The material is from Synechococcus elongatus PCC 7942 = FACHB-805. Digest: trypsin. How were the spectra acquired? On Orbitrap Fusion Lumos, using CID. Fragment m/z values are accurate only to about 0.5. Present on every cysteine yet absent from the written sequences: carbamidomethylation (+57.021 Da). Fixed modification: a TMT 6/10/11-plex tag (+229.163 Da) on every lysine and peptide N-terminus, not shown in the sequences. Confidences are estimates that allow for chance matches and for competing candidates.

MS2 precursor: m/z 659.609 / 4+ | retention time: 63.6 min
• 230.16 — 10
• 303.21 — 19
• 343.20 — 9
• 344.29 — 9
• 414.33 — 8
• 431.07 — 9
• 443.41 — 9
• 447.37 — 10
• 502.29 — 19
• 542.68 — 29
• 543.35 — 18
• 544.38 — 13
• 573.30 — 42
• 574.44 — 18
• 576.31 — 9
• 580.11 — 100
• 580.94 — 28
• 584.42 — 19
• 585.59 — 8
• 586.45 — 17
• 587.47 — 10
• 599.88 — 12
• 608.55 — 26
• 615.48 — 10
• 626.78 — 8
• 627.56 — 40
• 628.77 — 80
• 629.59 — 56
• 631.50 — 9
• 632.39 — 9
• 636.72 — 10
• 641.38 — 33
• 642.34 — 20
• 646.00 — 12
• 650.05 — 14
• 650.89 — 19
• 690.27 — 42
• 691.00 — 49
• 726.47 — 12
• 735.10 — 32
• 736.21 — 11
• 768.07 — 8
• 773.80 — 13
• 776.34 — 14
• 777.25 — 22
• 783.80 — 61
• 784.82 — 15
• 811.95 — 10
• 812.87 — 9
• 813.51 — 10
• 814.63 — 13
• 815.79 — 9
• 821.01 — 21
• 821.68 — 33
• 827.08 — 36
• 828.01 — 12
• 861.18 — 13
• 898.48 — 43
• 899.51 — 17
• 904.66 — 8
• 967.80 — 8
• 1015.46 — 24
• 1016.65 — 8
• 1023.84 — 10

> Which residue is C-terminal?
Arginine [R].

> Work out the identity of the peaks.
431.07 → b2
502.29 → b3
573.30 → b4
574.44 → b4 isotope
580.11 → y15+++
584.42 → b9++
586.45 → y5
628.77 → y11++
690.27 → b11++
735.10 → y13++
776.34 → b13++
783.80 → b20+++
813.51 → y7
898.48 → b7
899.51 → b7 isotope

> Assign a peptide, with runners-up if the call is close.
SNAAPVELRPDGDRDQVQAVIR
Reliability: 99%